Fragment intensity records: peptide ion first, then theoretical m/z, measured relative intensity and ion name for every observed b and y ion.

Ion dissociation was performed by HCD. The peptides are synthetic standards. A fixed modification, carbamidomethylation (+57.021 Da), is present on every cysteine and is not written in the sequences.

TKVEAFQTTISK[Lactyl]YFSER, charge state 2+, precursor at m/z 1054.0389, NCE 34
MZ=1431.711|INT=100 y11
MZ=1578.780|INT=90 y12
MZ=1303.653|INT=84 y10
MZ=175.119|INT=84 y1
MZ=1649.817|INT=80 y13
MZ=988.473|INT=79 y7
MZ=1778.859|INT=66 y14
MZ=1202.605|INT=65 y9
MZ=230.150|INT=60 b2
MZ=329.218|INT=39 b3
MZ=1101.557|INT=38 y8
MZ=676.366|INT=30 b6
MZ=1877.928|INT=27 y15
MZ=538.262|INT=23 y4
MZ=701.325|INT=16 y5
MZ=391.194|INT=16 y3
MZ=529.298|INT=15 b5
MZ=458.261|INT=14 b4
MZ=901.441|INT=12 y6
MZ=785.412|INT=12 b13++
MZ=804.425|INT=12 b7
MZ=304.162|INT=9 y2

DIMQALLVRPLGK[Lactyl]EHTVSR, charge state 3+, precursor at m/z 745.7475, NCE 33
MZ=874.513|INT=100 y15++
MZ=838.994|INT=77 y14++
MZ=1004.062|INT=73 y17++
MZ=938.542|INT=69 y16++
MZ=782.452|INT=46 y13++
MZ=229.118|INT=34 b2
MZ=725.910|INT=29 y12++
MZ=175.119|INT=21 y1
MZ=1195.643|INT=14 y10
MZ=676.376|INT=14 y11++
MZ=559.254|INT=9 b5
MZ=488.217|INT=5 b4
MZ=360.159|INT=5 b3
MZ=987.546|INT=5 b17++
MZ=599.326|INT=4 y5
MZ=598.325|INT=4 y10++
MZ=300.167|INT=3 y5++

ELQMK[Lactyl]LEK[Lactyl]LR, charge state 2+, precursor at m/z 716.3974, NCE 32
MZ=730.446|INT=100 y5
MZ=930.562|INT=80 y6
MZ=1061.602|INT=74 y7
MZ=617.362|INT=66 y4
MZ=175.119|INT=45 y1
MZ=488.319|INT=38 y3
MZ=371.193|INT=35 b3
MZ=1189.661|INT=29 y8
MZ=288.203|INT=22 y2
MZ=243.134|INT=15 b2
MZ=944.476|INT=8 b7
MZ=502.233|INT=6 b4
MZ=465.785|INT=6 y6++
MZ=702.349|INT=5 b5
MZ=408.220|INT=5 b6++
MZ=531.305|INT=4 y7++
MZ=1144.592|INT=4 b8
MZ=595.334|INT=3 y8++
MZ=815.433|INT=3 b6
MZ=651.876|INT=1 y9++

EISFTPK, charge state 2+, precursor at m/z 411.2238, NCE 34
MZ=244.166|INT=100 y2
MZ=147.113|INT=29 y1
MZ=345.213|INT=19 y3
MZ=492.282|INT=12 y4
MZ=330.166|INT=5 b3
MZ=692.398|INT=3 y6
MZ=477.234|INT=2 b4
MZ=243.134|INT=2 b2
MZ=346.703|INT=1 y6++

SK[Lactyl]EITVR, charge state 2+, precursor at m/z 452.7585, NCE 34
MZ=617.362|INT=100 y5
MZ=488.319|INT=38 y4
MZ=175.119|INT=25 y1
MZ=375.235|INT=19 y3
MZ=288.155|INT=18 b2
MZ=417.198|INT=10 b3
MZ=817.478|INT=5 y6
MZ=274.187|INT=5 y2
MZ=409.243|INT=3 y6++
MZ=530.282|INT=1 b4
MZ=631.330|INT=1 b5

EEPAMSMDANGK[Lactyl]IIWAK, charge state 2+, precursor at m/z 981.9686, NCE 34
MZ=404.229|INT=100 y3
MZ=517.313|INT=81 y4
MZ=1405.714|INT=72 y12
MZ=218.150|INT=56 y2
MZ=1187.642|INT=54 y10
MZ=147.113|INT=47 y1
MZ=259.092|INT=46 b2
MZ=1072.615|INT=42 y9
MZ=630.397|INT=35 y5
MZ=1318.682|INT=32 y11
MZ=1001.578|INT=26 y8
MZ=887.535|INT=25 y7
MZ=1536.755|INT=25 y13
MZ=427.182|INT=19 b4
MZ=356.145|INT=17 b3
MZ=852.926|INT=11 y15++
MZ=1607.792|INT=10 y14